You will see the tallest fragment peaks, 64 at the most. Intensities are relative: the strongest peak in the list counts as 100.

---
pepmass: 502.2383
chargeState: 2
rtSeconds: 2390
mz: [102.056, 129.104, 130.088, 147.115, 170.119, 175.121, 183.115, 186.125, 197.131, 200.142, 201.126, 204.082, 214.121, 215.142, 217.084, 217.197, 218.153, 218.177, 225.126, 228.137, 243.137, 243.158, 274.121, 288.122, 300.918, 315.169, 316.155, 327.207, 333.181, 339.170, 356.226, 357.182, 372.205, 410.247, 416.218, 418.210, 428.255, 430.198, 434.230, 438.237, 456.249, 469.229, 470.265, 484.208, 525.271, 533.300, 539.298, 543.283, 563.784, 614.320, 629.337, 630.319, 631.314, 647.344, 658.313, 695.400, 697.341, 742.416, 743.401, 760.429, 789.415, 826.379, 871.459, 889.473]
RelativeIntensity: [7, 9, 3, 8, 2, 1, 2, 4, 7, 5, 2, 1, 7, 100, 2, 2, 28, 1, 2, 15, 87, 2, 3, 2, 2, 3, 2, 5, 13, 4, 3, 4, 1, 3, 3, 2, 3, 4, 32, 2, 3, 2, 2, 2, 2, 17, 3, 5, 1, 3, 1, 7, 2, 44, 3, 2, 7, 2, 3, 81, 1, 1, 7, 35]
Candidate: LEYEFM(ox)R
Estimated confidence: 70%
Fragment assignments:
102.056,Imm-E
175.121,y1
215.142,a2
225.126,b2-18
243.137,b2
469.229,y3

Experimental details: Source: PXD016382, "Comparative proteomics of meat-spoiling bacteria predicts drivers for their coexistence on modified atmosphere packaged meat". Recorded for this sample: material: bacterial cells; medium: meat simulation medium; time: exponential growth phase. Digestion: trypsin. MS/MS on Q Exactive HF-X, fragmentation by HCD.